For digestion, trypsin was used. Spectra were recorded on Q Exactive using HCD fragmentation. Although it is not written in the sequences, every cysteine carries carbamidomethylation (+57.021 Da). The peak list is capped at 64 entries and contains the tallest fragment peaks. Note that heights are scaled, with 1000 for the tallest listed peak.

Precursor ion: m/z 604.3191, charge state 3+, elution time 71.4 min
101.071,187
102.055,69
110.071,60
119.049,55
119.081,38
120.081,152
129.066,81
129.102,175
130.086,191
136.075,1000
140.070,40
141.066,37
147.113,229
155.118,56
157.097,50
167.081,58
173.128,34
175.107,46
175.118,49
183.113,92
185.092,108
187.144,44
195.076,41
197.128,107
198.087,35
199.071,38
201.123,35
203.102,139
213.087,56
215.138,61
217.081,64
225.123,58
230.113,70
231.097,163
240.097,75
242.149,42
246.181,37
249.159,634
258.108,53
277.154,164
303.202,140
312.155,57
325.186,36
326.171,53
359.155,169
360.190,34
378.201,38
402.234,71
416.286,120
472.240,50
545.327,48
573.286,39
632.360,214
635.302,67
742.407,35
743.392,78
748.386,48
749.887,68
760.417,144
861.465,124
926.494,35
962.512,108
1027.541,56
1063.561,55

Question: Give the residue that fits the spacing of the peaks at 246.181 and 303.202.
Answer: Delta = 57.021; match: glycine (G) (residue mass 57.021).

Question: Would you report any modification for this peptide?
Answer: No, none.

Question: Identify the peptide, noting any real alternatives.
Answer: {"YITEQLTTTQSELGVK": "99%"}

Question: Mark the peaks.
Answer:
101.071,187 [imm(Q)]
102.055,69 [imm(E)]
110.071,60 [?]
119.049,55 [?]
119.081,38 [?]
120.081,152 [?]
129.066,81 [?]
129.102,175 [y1-H2O]
130.086,191 [y1-NH3]
136.075,1000 [imm(Y)]
140.070,40 [?]
141.066,37 [?]
147.113,229 [y1]
155.118,56 [?]
157.097,50 [internal GV]
167.081,58 [?]
173.128,34 [?]
175.107,46 [internal TT-CO]
175.118,49 [?]
183.113,92 [?]
185.092,108 [internal TT-H2O]
187.144,44 [internal IT-CO]
195.076,41 [?]
197.128,107 [internal IT-H2O]
198.087,35 [?]
199.071,38 [internal SE-H2O]
201.123,35 [?]
203.102,139 [internal TT]
213.087,56 [internal TE-H2O]
215.138,61 [internal IT]
217.081,64 [internal SE]
225.123,58 [?]
230.113,70 [internal TQ]
231.097,163 [internal TE]
240.097,75 [internal EQ-H2O]
242.149,42 [internal QL]
246.181,37 [y2]
249.159,634 [a2]
258.108,53 [internal EQ]
277.154,164 [b2]
303.202,140 [y3]
312.155,57 [?]
325.186,36 [?]
326.171,53 [?]
359.155,169 [internal TEQ]
360.190,34 [b3-H2O]
378.201,38 [b3]
402.234,71 [?]
416.286,120 [y4]
472.240,50 [internal ITEQ]
545.327,48 [y5]
573.286,39 [?]
632.360,214 [y6]
635.302,67 [b5]
742.407,35 [y7-H2O]
743.392,78 [y7-NH3]
748.386,48 [b6]
749.887,68 [?]
760.417,144 [y7]
861.465,124 [y8]
926.494,35 [?]
962.512,108 [y9]
1027.541,56 [?]
1063.561,55 [y10]

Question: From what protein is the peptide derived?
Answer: BMA-PAT-6 (bma-pat-6, A0A1U7F474), residues 237 to 252.